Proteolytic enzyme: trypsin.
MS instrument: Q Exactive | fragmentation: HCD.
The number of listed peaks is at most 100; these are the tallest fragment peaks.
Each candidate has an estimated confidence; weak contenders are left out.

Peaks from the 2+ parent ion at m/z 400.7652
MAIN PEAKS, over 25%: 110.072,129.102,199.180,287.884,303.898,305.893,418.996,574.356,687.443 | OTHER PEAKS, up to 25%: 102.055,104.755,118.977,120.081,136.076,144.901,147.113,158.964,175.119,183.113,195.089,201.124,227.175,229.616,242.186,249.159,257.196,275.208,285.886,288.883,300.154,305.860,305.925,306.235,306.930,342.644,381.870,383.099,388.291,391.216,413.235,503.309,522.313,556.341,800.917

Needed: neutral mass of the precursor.
The value is 799.516 Da, the product of (m/z − 1.00728) and 2.

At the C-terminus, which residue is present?
Residue: lysine (K).

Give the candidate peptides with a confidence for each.
IIADIKK (high)

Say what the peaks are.
* 147.11 = y(1)
* 275.21 = y(2)
* 388.29 = y(3)
* 574.36 = y(5)
* 687.44 = y(6)
* 227.18 = b(2)
* 413.24 = b(4)
* 129.10 = y(1)-H2O
* 257.20 = y(2)-H2O
* 556.34 = y(5)-H2O
* 199.18 = a(2)
* 300.15 = internal-IAD

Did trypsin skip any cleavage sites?
1, C-terminal to K6.

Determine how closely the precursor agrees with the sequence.
m/z calculated: 400.7656. Resulting error: -1.1 ppm.